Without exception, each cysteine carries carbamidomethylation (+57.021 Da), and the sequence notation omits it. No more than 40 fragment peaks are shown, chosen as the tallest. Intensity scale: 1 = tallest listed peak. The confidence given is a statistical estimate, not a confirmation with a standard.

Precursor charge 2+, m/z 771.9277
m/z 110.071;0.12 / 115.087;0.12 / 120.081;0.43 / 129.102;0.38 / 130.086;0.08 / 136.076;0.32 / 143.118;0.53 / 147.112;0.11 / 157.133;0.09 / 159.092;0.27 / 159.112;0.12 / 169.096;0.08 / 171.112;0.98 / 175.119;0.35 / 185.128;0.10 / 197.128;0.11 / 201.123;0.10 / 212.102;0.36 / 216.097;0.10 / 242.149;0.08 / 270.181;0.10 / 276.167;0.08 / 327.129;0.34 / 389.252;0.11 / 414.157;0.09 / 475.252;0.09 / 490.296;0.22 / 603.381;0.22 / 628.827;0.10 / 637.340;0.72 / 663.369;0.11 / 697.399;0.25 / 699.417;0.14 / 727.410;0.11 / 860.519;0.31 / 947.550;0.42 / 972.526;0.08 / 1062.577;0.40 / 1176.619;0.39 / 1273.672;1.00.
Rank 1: AVVPNDSSGLLTLTR
Reliability: 99%
Modifications: none | Molecular formula: C66H115N19O23 | Calculated monoisotopic mass: 1541.8413 Da | Explained intensity: 68% | Cleavages seen: 11 of 14 | Measured neutral mass: 1541.841 Da | Order not shown by the fragments: A1-V2, S8-L10
Labelled peaks:
- a2, 143.118
- b2, 171.112
- y1, 175.119
- internal-VP, 197.128
- internal-PN, 212.102
- b3, 270.181
- y2, 276.167
- internal-PND, 327.129
- y3, 389.252
- y4, 490.296
- y5, 603.381
- y12-NH3^2, 628.827
- y12^2, 637.340
- y14-H2O^2, 727.410
- y8, 860.519
- y9, 947.550
- y10, 1062.577
- y11, 1176.619
- y12, 1273.672

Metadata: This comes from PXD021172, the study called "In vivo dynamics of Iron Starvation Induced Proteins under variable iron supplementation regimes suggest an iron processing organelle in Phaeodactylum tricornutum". Derived from Phaeodactylum tricornutum. The sample: material: cells. The digestion used trypsin. The instrument was Q Exactive Plus.